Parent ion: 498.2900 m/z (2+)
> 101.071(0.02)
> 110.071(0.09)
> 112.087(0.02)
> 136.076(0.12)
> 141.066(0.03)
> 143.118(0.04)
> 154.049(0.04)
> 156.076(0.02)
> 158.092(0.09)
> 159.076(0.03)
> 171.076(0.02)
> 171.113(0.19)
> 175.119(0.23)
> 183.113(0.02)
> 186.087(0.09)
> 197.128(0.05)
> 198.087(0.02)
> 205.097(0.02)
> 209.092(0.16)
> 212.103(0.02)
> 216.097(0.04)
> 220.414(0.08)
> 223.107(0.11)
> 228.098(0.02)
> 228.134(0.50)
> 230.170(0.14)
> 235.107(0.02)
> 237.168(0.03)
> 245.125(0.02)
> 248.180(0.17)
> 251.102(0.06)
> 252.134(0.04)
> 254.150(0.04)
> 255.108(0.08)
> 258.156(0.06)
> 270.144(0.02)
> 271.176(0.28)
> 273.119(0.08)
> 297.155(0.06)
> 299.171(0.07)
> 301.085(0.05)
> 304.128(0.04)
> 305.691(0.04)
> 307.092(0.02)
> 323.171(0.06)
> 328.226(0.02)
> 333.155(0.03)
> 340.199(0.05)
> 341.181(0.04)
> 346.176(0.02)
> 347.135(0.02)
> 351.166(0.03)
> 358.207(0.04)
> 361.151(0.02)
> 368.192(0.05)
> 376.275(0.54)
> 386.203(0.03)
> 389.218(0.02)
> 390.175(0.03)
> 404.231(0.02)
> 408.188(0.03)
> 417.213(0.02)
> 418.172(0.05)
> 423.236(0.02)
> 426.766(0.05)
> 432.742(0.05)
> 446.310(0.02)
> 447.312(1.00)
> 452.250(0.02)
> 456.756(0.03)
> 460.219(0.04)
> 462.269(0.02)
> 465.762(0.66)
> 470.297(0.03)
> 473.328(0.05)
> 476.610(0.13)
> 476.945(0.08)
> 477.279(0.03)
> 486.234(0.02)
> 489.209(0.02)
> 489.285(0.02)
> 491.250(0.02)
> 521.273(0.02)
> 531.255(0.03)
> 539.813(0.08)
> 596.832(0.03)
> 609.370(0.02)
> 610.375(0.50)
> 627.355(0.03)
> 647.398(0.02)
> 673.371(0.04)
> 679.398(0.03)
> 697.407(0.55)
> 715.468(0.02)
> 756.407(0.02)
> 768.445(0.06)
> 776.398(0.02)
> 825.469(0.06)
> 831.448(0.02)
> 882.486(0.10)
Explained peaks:
imm Y 136.08
int AS-H2O 141.07
a2 143.12
int AS 159.08
b2 171.11
int GGA 186.09
int GAS-H2O 198.09
int GAS 216.10
int SY-CO 223.11
b3 228.13
intact tag 230.17
int YA 235.11
int SY 251.10
a4 271.18
int GGAS 273.12
b4 299.17
y4-H2O²⁺ 340.20
a5 358.21
b5-H2O 368.19
y1 376.28
b5 386.20
y6-H2O²⁺ 404.23
y7-H2O²⁺ 432.74
y2 447.31
p-H2O²⁺ 489.29
b6-H2O 531.26
y3 610.38
y4-H2O 679.40
y4 697.41
y5 768.45
y6 825.47
y7 882.49
Call: LGGASYAK[TMT6plex]
Probability correct: 99%
Modified residues: a TMT 6/10/11-plex tag on K8
Elemental formula: C42[13C]4H75N10[15N]O13
Theoretical neutral mass: 994.5650 Da
Share of listed intensity explained: 59%
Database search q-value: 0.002
Precursor neutral mass: 994.565 Da
Residues whose order the peaks leave open: none

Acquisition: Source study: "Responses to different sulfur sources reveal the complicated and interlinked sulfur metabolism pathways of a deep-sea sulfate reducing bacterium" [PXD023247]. Material from Oceanidesulfovibrio marinus was analysed. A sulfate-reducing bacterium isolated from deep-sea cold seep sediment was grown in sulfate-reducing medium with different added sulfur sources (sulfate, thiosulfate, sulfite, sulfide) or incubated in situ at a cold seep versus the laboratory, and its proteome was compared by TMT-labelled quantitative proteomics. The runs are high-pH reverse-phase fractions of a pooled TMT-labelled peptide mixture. The sample: run type: fraction series; strain: CS1; material: cells. Digestion protease: trypsin. Instrument = Q Exactive Plus; fragmentation = HCD.